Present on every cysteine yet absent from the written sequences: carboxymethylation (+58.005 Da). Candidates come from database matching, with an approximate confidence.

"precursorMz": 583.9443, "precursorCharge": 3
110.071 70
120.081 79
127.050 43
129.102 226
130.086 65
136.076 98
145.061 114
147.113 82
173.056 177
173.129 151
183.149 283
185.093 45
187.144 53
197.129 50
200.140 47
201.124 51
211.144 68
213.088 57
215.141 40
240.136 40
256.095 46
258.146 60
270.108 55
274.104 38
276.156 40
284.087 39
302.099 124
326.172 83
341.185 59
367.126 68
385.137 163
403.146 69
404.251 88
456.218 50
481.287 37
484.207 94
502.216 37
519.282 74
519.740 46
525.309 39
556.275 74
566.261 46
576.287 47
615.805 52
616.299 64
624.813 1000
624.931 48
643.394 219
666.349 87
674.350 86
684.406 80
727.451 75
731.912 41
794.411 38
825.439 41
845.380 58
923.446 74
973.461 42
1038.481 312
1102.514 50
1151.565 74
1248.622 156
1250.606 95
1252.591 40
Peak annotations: 147.113 = y1 +K; 276.156 = y2 +E; 404.251 = y3 +K; 519.282 = y4 +D; 666.349 = y5 +F; 794.411 = y6 +Q; 923.446 = y7 +E; 1038.481 = y8 +D; 519.740 = y8^2; 1151.565 = y9 +I; 576.287 = y9^2; 1248.622 = y10 +P; 624.813 = y10^2; 674.350 = y11^2 +V; 173.056 = b2 +N(deam)G; 302.099 = b3 +E; 403.146 = b4 +T; 502.216 = b5 +V; 129.102 = y1-18; 130.086 = y1-17; 258.146 = y2-18; 615.805 = y10-18^2; 616.299 = y10-17^2; 284.087 = b3-18; 385.137 = b4-18; 484.207 = b5-18; 145.061 = a2; 274.104 = a3; 173.129 = int TV-28; 183.149 = int PI-28; 197.129 = int VP; 201.124 = int TV; 211.144 = int PI; 326.172 = int PID; 120.081 = imm(F)
Peptide matches: {"N(deam)GETVPIDEQFDKEK": "firm, 98%"}
Molecular formula: C75H116N18O30
Monoisotopic mass: 1748.8105 Da
Mass error: +0.3 ppm
Share of listed intensity explained: 71%
Backbone bonds with an ion: 13 of 14
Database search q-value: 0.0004
Measured neutral mass: 1748.811 Da

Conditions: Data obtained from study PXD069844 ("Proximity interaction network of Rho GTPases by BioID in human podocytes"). The sample under study is from Homo sapiens. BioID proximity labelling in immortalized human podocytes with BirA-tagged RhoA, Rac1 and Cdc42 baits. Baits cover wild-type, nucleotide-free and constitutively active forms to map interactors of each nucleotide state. Conditions of this sample: material: immortalized podocytes, streptavidin pulldown; treatment: BioID bait Rac1; genotype: wild type. Protease: trypsin. Which instrument? Orbitrap Fusion.